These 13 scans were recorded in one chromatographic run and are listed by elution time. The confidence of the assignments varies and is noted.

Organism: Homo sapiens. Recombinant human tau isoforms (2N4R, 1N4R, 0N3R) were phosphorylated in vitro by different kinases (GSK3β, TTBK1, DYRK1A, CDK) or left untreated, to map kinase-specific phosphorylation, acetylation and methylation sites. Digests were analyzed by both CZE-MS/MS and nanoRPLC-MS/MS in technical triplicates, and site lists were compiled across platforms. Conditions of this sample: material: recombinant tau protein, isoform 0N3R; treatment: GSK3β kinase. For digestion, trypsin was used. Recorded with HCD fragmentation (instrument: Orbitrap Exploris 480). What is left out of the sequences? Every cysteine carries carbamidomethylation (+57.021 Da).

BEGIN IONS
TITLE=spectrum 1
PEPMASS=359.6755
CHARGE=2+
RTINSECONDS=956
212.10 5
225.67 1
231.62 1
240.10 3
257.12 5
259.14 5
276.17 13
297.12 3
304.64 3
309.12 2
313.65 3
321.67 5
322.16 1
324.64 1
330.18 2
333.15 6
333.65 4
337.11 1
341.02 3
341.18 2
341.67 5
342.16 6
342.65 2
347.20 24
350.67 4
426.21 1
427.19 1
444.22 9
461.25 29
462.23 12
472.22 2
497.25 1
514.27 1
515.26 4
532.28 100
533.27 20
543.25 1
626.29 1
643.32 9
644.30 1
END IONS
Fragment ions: 276.17 = y2 +TR, 347.20 = y3 +A, 461.25 = y4 +N, 532.28 = y5 +A, 259.14 = y2-NH3, 330.18 = y3-NH3, 444.22 = y4-NH3, 514.27 = y5-H2O, 515.26 = y5-NH3, 643.32 = y6-H2O, 644.30 = y6-NH3, 322.16 = y6-H2O 2+, 240.10 = b3-H2O, 350.67 = prec-H2O 2+, 257.12 = ANA internal
Plausible peptides: {"GQ(+0.98)ANATR": 0.50, "GQAN(+0.98)ATR": 0.25, "GQANATR as its M+1 isotope": 0.10}
Source protein: Microtubule-associated protein tau (MAPT, P10636); Position in protein: 481-487; Taxon: Homo sapiens

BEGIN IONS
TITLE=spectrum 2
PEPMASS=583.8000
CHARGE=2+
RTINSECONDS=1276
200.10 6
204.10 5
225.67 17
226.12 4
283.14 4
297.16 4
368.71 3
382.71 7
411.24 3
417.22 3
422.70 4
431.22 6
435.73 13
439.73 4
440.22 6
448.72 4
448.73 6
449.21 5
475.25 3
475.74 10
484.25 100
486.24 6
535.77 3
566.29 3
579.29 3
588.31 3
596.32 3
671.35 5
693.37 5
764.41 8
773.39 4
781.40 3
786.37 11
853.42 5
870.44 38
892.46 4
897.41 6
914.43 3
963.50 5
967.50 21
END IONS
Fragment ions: 204.10 = y2 +NA, 588.31 = y6, 773.39 = y8 +GQ, 870.44 = y9 +P, 435.73 = y9 2+, 967.50 = y10 +P, 484.25 = y10 2+, 200.10 = b3 +GAA, 297.16 = b4 +P, 579.29 = b7 +PGQ, 764.41 = b9 +KG, 382.71 = b9 2+, 892.46 = b10 +Q, 963.50 = b11 +A, 853.42 = y9-NH3, 475.74 = y10-NH3 2+, 283.14 = PGQ internal, 411.24 = PGQK internal, 596.32 = PGQKGQ internal
Plausible peptides: {"GAAPPGQKGQANA": 0.99}
Bond coverage: 7 of 12; Source protein: Microtubule-associated protein tau (MAPT, P10636); Position in protein: 473-485; Taxon: Homo sapiens; Specificity: one end was not made by the enzyme; Residues the ladder does not order: G1-A3, G6-Q7, K8-G9, N12-A13

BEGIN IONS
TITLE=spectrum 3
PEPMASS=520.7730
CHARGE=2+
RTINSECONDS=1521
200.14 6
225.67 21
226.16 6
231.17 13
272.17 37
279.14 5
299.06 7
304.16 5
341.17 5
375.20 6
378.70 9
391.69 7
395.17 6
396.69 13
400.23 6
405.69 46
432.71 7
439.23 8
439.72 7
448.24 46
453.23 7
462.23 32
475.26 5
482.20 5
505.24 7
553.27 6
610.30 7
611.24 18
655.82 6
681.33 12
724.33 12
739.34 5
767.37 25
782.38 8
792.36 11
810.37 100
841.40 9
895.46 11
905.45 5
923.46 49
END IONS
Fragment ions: 231.17 = y2 +IV, 841.40 = y8, 200.14 = b2 +AK, 553.27 = b5 +TDH, 610.30 = b6 +G, 681.33 = b7 +A, 341.17 = b7 2+, 810.37 = b8 +E, 405.69 = b8 2+, 923.46 = b9 +I, 462.23 = b9 2+, 304.16 = y6-H2O 2+, 792.36 = b8-H2O, 396.69 = b8-H2O 2+, 905.45 = b9-H2O, 453.23 = b9-H2O 2+, 782.38 = a8, 895.46 = a9, 395.17 = HGAE internal
Plausible peptides: {"AKTDHGAEIV": 0.99}
Bond coverage: 6 of 9; Source protein: Microtubule-associated protein tau (MAPT, P10636); Position in protein: 701-710; Taxon: Homo sapiens; Specificity: one end was not made by the enzyme; Residues the ladder does not order: A1-K2, T3-H5

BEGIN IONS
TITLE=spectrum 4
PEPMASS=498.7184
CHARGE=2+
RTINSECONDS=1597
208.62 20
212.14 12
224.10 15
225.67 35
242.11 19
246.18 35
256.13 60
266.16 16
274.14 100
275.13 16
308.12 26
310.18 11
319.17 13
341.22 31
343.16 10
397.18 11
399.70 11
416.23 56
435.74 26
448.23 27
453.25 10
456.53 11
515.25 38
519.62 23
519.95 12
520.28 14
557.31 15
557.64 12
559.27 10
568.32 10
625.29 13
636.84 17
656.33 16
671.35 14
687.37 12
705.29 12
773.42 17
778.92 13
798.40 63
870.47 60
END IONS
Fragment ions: 274.14 = y3 +PGT, 515.25 = y6 +PGS, 308.12 = b3 +SGY, 256.13 = y3-H2O, 343.16 = y4-H2O, 705.29 = b8-H2O, 224.10 = SPG-H2O internal, 242.11 = SPG internal
Plausible peptides: {"SGYSSPGSPGT": 0.75}

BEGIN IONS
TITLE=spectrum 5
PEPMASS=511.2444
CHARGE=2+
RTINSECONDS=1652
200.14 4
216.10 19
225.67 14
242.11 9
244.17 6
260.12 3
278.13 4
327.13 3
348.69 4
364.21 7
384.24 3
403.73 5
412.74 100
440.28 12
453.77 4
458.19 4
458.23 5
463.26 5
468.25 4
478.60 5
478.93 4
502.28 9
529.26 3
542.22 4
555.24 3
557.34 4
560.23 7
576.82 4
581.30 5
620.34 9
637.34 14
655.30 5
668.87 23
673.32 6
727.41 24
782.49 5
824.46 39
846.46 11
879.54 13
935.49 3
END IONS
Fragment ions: 278.13 = y3 +STA, 216.10 = b2 +SQ, 560.23 = b5 +NTE, 673.32 = b6 +L, 260.12 = y3-H2O, 542.22 = b5-H2O, 655.30 = b6-H2O
Plausible peptides: {"SQNTELASTA": 0.85}
Bond coverage: 4 of 9; Source protein: Transcription factor JunD (JUND, P17535); Position in protein: 305-314; Taxon: Homo sapiens; Specificity: one end was not made by the enzyme; Residues the ladder does not order: S1-Q2, N3-E5, S8-A10

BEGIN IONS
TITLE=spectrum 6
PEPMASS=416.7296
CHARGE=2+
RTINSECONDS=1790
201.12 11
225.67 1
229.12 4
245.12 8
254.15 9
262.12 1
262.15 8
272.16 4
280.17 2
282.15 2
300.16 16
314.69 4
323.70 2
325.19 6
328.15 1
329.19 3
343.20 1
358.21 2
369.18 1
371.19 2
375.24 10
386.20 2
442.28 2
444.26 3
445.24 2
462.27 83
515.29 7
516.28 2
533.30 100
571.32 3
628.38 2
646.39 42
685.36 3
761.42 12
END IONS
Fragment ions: 262.15 = y2 +SR, 375.24 = y3 +I, 462.27 = y4 +S, 533.30 = y5 +A, 646.39 = y6 +L, 323.70 = y6 2+, 300.16 = b3 +DAL, 371.19 = b4 +A, 245.12 = y2-NH3, 358.21 = y3-NH3, 444.26 = y4-H2O, 445.24 = y4-NH3, 515.29 = y5-H2O, 516.28 = y5-NH3, 628.38 = y6-H2O, 314.69 = y6-H2O 2+, 282.15 = b3-H2O, 272.16 = a3, 343.20 = a4, 201.12 = SI internal
Plausible peptides: {"DALASISR": 0.75}

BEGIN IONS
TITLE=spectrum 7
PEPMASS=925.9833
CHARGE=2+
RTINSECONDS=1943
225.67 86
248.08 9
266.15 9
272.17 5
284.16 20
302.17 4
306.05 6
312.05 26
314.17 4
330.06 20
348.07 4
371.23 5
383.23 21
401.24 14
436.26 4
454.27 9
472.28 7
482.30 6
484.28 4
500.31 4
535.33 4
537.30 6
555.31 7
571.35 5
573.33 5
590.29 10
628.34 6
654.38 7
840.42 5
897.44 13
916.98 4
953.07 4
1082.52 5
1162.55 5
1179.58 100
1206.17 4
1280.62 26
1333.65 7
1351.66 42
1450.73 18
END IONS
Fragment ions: 628.34 = y5, 840.42 = y7 +PD, 897.44 = y8 +G, 1082.52 = y10 +GQ, 1179.58 = y11 +P, 590.29 = y11 2+, 1280.62 = y12 +T, 1351.66 = y13 +A, 1450.73 = y14 +V, 302.17 = b3 +VTT, 401.24 = b4 +V, 500.31 = b5 +V, 571.35 = b6 +A, 1162.55 = y11-NH3, 1333.65 = y13-H2O, 284.16 = b3-H2O, 383.23 = b4-H2O, 482.30 = b5-H2O, 654.38 = b7-H2O, 916.98 = prec-H2O 2+, 371.23 = TVVA internal
Plausible peptides: {"VTTVVATPGQGPDRPQEV": 0.99}
Bond coverage: 9 of 17; Source protein: Glycogen synthase kinase-3 beta (GSK3B, P49841); Position in protein: 37-54; Taxon: Homo sapiens; Specificity: one end was not made by the enzyme; Residues the ladder does not order: V1-T3, G9-Q10, P12-D13, R14-V18

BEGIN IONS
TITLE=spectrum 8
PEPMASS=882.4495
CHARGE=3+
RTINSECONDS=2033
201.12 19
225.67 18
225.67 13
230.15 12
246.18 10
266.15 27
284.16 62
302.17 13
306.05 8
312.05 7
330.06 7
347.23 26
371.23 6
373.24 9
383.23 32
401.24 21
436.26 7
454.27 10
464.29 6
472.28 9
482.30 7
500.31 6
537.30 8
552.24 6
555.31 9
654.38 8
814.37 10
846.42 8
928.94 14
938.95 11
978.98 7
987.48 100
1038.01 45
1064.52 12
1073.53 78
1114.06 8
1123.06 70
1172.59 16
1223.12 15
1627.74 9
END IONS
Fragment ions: 246.18 = y2 +KV, 347.23 = y3 +T, 846.42 = y15 2+, 938.95 = y17 2+ +GQ, 987.48 = y18 2+ +P, 1038.01 = y19 2+ +T, 1073.53 = y20 2+ +A, 1123.06 = y21 2+ +V, 1172.59 = y22 2+ +V, 1223.12 = y23 2+ +T, 201.12 = b2 +VT, 302.17 = b3 +T, 401.24 = b4 +V, 500.31 = b5 +V, 978.98 = y18-NH3 2+, 1064.52 = y20-H2O 2+, 1114.06 = y21-H2O 2+, 284.16 = b3-H2O, 383.23 = b4-H2O, 482.30 = b5-H2O, 654.38 = b7-H2O, 373.24 = a4, 230.15 = TK internal, 371.23 = TVVA internal, 552.24 = PGQGPD internal
Plausible peptides: {"VTTVVATPGQGPDRPQEVSYTDTKV": 0.90}
Bond coverage: 10 of 24; Source protein: Glycogen synthase kinase-3 beta (GSK3B, P49841); Position in protein: 37-61; Taxon: Homo sapiens; Specificity: one end was not made by the enzyme; Residues the ladder does not order: V1-T2, G9-Q10, G11-D22, K24-V25

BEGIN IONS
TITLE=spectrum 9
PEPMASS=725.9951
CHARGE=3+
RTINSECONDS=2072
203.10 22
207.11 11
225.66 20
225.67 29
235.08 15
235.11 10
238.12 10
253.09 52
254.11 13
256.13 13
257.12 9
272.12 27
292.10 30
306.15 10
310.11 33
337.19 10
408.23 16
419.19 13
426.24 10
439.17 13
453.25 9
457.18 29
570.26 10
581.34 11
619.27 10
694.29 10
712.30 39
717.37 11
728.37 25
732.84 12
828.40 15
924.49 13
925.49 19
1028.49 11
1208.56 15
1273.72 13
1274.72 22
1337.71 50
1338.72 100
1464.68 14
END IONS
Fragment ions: 253.09 = y2 +SM(+15.99), 310.11 = y3 +G, 457.18 = y4 +F, 712.30 = y7 +PSA, 203.10 = b2 +TT, 1208.56 = b11, 1464.68 = b13 +QQ, 732.84 = b13 2+, 235.08 = y2-H2O, 292.10 = y3-H2O, 439.17 = y4-H2O, 694.29 = y7-H2O, 272.12 = b3-H2O, 419.19 = b4-H2O, 619.27 = b6-H2O, 207.11 = SF-CO internal, 235.11 = SF internal, 238.12 = PSA-H2O internal, 256.13 = PSA internal, 257.12 = QQ internal, 306.15 = SFA internal, 453.25 = PVQQ internal
Plausible peptides: {"TTSFAESCKPVQQPSAFGSM(+15.99)": 0.90}
Bond coverage: 6 of 19; Source protein: Glycogen synthase kinase-3 beta (GSK3B, P49841); Position in protein: 7-26; Taxon: Homo sapiens; Specificity: one end was not made by the enzyme; Residues the ladder does not order: S3-V11, P14-A16, S19-M20

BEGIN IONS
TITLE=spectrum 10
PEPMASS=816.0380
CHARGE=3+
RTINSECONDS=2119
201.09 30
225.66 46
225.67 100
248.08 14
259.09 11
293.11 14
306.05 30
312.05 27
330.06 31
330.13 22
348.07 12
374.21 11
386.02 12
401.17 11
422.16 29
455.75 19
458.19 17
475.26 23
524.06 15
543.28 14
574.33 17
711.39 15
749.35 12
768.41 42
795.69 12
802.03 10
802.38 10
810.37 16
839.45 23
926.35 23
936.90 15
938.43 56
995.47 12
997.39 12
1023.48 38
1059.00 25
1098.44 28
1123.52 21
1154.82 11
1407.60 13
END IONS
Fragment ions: 374.21 = y3 +QAR, 475.26 = y4 +T, 574.33 = y5 +V, 711.39 = y6 +H, 768.41 = y7 +G, 839.45 = y8 +A, 455.75 = y9 2+ +A, 938.43 = y18 2+, 1023.48 = y20 2+ +GI, 1059.00 = y21 2+ +A, 1123.52 = y22 2+ +E, 749.35 = y22 3+, 201.09 = b2 +AE, 330.13 = b3 +E, 401.17 = b4 +A, 458.19 = b5 +G, 1407.60 = b14, 936.90 = b19 2+, 810.37 = prec-NH3 3+, 259.09 = EE internal
Plausible peptides: {"AEEAGIGDTPSLEDEAAGHVTQAR with a sodium ion in place of a proton (+21.982 Da) (unlocalised)": 0.90}

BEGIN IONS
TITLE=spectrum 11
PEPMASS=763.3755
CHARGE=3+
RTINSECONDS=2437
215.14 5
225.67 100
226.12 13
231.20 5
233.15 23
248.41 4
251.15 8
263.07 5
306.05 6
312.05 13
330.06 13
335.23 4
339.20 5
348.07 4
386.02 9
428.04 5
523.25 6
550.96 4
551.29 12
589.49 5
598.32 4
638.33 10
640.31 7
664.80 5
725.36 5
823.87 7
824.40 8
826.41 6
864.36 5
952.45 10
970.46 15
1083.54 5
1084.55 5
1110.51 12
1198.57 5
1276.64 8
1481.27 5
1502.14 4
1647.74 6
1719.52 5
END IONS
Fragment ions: 233.15 = y2 +TL, 251.15 = b2 +HL, 551.29 = b5 +SNV, 638.33 = b6 +S, 725.36 = b7 +S, 826.41 = b8 +T, 970.46 = b10 +GS, 1083.54 = b11 +I, 1198.57 = b12 +D, 823.87 = b16 2+, 215.14 = y2-H2O, 952.45 = b10-H2O, 339.20 = PQL internal, 1084.55 = b11 M+1
Plausible peptides: {"HLSNVSSTGSIDM(+15.99)VDSPQLATL": 0.90}
Bond coverage: 10 of 21; Source protein: Microtubule-associated protein tau (MAPT, P10636); Position in protein: 724-745; Taxon: Homo sapiens; Specificity: one end was not made by the enzyme; Residues the ladder does not order: H1-L2, S3-V5, G9-S10, M13-S16, P17-A20, T21-L22

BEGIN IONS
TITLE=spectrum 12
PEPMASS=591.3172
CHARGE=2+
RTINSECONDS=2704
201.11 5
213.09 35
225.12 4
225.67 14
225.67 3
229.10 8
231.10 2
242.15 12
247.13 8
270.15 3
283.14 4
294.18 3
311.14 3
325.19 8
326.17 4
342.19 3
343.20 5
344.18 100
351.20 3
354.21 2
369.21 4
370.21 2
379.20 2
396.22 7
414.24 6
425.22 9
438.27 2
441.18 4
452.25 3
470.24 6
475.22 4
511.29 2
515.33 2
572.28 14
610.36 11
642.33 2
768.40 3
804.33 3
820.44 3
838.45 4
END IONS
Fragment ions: 247.13 = y2 +DL, 344.18 = y3 +P, 475.22 = y4 +M, 572.28 = y5 +P, 768.40 = y7 +PV, 242.15 = b2 +LQ, 343.20 = b3 +T, 414.24 = b4 +A, 511.29 = b5 +P, 610.36 = b6 +V, 838.45 = b8 +PM, 225.12 = b2-NH3, 325.19 = b3-H2O, 326.17 = b3-NH3, 396.22 = b4-H2O, 820.44 = b8-H2O, 201.11 = PM-CO internal, 213.09 = PD internal, 229.10 = PM internal, 270.15 = TAP internal, 294.18 = PVP internal, 369.21 = TAPV internal, 425.22 = PVPM internal, 441.18 = PMPD internal
Plausible peptides: {"LQTAPVPMPDL": 0.99}
Bond coverage: 8 of 10; Source protein: Microtubule-associated protein tau (MAPT, P10636); Position in protein: 560-570; Taxon: Homo sapiens; Specificity: one end was not made by the enzyme; Residues the ladder does not order: L1-Q2, D10-L11

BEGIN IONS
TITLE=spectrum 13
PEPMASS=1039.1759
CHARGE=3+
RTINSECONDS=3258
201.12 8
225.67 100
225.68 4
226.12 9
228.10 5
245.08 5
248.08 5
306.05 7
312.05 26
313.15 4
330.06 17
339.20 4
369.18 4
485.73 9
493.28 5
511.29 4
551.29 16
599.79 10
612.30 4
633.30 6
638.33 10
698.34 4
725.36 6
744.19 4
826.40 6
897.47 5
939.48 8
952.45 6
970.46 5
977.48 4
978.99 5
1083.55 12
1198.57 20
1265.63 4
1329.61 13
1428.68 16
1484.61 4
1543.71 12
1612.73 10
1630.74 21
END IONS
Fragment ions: 551.29 = b5, 638.33 = b6 +S, 725.36 = b7 +S, 826.40 = b8 +T, 970.46 = b10 +GS, 485.73 = b10 2+, 1083.55 = b11 +I, 1198.57 = b12 +D, 599.79 = b12 2+, 1329.61 = b13 +M, 1428.68 = b14 +V, 1543.71 = b15 +D, 1630.74 = b16 +S, 952.45 = b10-H2O, 1612.73 = b16-H2O, 201.12 = LS internal, 226.12 = PQ internal, 245.08 = DE internal, 313.15 = SPQ internal, 339.20 = PQL internal, 511.29 = PQLAT internal
Plausible peptides: {"HLSNVSSTGSIDMVDSPQLATLADEVSASLA": 0.90}
Bond coverage: 11 of 30; Source protein: Microtubule-associated protein tau (MAPT, P10636); Position in protein: 724-754; Taxon: Homo sapiens; Specificity: one end was not made by the enzyme; Residues the ladder does not order: H1-V5, G9-S10, P17-A31